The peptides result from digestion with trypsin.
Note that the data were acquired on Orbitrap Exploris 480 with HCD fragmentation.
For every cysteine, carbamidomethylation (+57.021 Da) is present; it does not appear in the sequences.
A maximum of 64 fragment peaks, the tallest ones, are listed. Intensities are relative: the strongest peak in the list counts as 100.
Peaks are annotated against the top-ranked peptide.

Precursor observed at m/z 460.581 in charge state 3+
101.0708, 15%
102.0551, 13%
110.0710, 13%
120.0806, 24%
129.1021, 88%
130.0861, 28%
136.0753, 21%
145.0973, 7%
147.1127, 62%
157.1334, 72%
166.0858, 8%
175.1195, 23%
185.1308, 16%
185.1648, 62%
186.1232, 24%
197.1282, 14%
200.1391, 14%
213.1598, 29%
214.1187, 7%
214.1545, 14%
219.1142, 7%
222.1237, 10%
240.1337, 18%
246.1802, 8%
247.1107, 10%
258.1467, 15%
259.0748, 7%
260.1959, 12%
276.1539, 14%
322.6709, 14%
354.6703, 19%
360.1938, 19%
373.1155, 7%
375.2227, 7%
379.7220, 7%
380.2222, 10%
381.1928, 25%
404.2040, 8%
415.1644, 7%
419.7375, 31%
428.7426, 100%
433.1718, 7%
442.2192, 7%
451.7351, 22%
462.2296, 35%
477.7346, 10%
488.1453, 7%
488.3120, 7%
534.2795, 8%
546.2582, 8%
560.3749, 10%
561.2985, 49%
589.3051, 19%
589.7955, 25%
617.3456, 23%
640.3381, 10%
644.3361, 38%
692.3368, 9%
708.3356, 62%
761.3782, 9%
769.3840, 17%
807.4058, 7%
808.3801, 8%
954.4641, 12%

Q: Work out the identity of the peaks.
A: y1 +K at 147.1127, y2 +L at 260.1959, y5 +HNE at 640.3381, y6 +E at 769.3840, y7^2 +N at 442.2192, y8 +A at 954.4641, y8^2 at 477.7346, y9^2 +I at 534.2795, b2 +AI at 185.1308, y1-H2O at 129.1021, y1-NH3 at 130.0861, y10-H2O^2 at 589.3051, y10-NH3^2 at 589.7955, a2 at 157.1334, imm(Q) at 101.0708, imm(E) at 102.0551, imm(H) at 110.0710

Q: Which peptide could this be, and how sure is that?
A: AIQIANEHNELK 0.99